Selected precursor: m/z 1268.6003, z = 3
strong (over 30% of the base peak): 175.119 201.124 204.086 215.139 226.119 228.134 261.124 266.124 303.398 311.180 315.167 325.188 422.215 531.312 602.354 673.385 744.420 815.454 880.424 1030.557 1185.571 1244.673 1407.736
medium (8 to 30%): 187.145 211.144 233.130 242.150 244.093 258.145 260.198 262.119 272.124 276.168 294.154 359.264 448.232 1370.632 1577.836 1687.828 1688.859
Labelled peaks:
260.198	y2 +IK
359.264	y3 +V
531.312	y5 +GD
602.354	y6 +A
673.385	y7 +A
744.420	y8 +A
815.454	y9 +A
1030.557	y11 +SQ
1244.673	y13 +TI
1407.736	y14 +Y
1577.836	y16 +GI
294.154	b3 +GVH
422.215	b4 +Q
880.424	b8
1185.571	b11 +SAF
1370.632	b13 +NA
187.145	internal TI-CO
201.124	internal IS
215.139	internal TI
226.119	internal QP
244.093	internal AGD
258.145	internal VSA
262.119	internal FN
266.124	internal HQ
272.124	internal GDV
Best hit: GVHQPFDVSAFNASYSDSGLFGIYTISQAAAAGDVIK, very likely
Chemical formula: C172H255N43O55; Precursor error: -18.1 ppm; Matched intensity: 65%; Cleavages seen: 16 of 36; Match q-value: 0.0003; From protein: Ubiquinol-cytochrome c reductase core protein 2 (UQCRC2, A0ABI7YQ76); Measured neutral mass: 3802.779 Da

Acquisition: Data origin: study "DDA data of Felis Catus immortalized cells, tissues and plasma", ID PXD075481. The origin of the sample is Felis catus. Sample conditions: material: brain tissue; health: healthy. The sample was digested using trypsin. Run on Q Exactive HF, fragmented with HCD.